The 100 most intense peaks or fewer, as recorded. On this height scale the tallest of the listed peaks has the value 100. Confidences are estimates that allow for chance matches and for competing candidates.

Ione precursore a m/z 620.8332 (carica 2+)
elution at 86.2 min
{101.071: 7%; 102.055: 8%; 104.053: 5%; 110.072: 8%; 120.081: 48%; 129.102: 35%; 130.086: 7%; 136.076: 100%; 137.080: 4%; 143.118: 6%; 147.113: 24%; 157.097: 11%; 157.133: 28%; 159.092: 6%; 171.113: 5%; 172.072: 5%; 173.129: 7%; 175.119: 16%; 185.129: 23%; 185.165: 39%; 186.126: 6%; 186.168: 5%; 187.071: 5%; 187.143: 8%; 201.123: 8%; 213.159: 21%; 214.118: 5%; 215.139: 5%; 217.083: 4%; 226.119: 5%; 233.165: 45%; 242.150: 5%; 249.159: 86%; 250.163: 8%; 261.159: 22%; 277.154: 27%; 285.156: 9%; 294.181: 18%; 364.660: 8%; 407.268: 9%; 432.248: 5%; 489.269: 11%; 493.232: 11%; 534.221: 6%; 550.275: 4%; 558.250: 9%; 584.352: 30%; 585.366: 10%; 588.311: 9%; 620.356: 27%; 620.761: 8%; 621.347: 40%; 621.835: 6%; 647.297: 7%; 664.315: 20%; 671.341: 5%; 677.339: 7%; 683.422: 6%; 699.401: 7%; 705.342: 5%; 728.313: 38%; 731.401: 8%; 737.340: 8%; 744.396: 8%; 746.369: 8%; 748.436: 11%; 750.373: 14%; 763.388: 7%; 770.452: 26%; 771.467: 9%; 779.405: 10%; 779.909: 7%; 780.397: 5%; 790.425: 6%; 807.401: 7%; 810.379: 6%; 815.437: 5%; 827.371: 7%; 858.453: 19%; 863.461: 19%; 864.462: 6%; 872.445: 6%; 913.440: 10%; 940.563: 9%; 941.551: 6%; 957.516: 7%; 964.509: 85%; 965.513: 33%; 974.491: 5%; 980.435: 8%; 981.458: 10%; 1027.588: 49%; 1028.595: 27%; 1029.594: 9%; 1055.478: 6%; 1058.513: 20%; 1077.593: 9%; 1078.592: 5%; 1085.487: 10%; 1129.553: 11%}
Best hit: YLTDQNVLFK
Assignment confidence: 99%
Runners-up: none found
Chemical formula: C58H89N13O17 | Theoretical neutral mass: 1239.6499 Da | Mass error: +1.5 ppm | Explained intensity: 37% | Backbone bonds with an ion: 7 of 9 | Measured neutral mass: 1239.652 Da | Order not fixed by the main ion series: Q5-V7
Assigned peaks:
m/z 101.071: imm(Q)
m/z 120.081: imm(F)
m/z 129.102: y1-H2O
m/z 130.086: y1-NH3
m/z 136.076: imm(Y)
m/z 137.080: imm(Y) isotope
m/z 147.113: y1
m/z 249.159: a2
m/z 250.163: a2 isotope
m/z 277.154: b2
m/z 294.181: y2
m/z 407.268: y3
m/z 493.232: b4
m/z 731.401: y6-NH3
m/z 748.436: y6
m/z 863.461: y7
m/z 864.462: y7 isotope
m/z 964.509: y8
m/z 965.513: y8 isotope
m/z 1077.593: y9
m/z 1078.592: y9 isotope

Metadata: Digestion: trypsin. Spectra were acquired by HCD fragmentation; the instrument was Orbitrap Exploris 480.